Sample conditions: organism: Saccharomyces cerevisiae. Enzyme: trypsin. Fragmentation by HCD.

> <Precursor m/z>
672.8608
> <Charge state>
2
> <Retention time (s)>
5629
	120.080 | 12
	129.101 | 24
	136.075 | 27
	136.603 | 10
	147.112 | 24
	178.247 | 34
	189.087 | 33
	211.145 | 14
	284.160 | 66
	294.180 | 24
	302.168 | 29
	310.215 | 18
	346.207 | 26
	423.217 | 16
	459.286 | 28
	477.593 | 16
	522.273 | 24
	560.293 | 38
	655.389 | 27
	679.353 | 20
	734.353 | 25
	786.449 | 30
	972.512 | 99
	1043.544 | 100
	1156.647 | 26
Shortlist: {"STIAGELIHEFK": "firm"}
Elemental formula: C61H97N15O19 | Intensity explained: 69% | Backbone bonds with an ion: 8 of 11 | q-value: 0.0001 | Precursor neutral mass: 1343.707 Da
Annotation:
147.112  y1
294.180  y2
423.217  y3
560.293  y4
786.449  y6
972.512  y8
1043.544  y9
522.273  y9^2+
1156.647  y10
189.087  b2
302.168  b3
129.101  y1-H2O
284.160  b3-H2O
120.080  imm. F